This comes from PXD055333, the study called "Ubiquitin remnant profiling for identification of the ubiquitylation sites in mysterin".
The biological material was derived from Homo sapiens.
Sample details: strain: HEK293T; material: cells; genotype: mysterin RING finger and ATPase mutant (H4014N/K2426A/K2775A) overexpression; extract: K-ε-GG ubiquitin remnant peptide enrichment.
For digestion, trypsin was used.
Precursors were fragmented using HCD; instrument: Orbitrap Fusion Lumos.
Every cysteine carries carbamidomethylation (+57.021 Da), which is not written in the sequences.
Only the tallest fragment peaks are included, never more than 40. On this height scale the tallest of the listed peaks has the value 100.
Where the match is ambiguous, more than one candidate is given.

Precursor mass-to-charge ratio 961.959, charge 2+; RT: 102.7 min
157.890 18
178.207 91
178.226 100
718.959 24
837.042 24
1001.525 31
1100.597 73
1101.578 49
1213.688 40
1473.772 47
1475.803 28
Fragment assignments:
1001.525,y8
1100.597,y9
1213.688,y10
1473.772,y12
Putative peptide: SSDCPYIVQFYGALFR
Confidence: good, 90%
Formula: C89H127N21O25S
Calculated mass: 1921.9033 Da
Backbone bonds with an ion: 4 of 15
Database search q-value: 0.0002
Protein match: Dual specificity mitogen-activated protein kinase kinase 4 (MAP2K4, P45985)
Location: 155-170
Species: Homo sapiens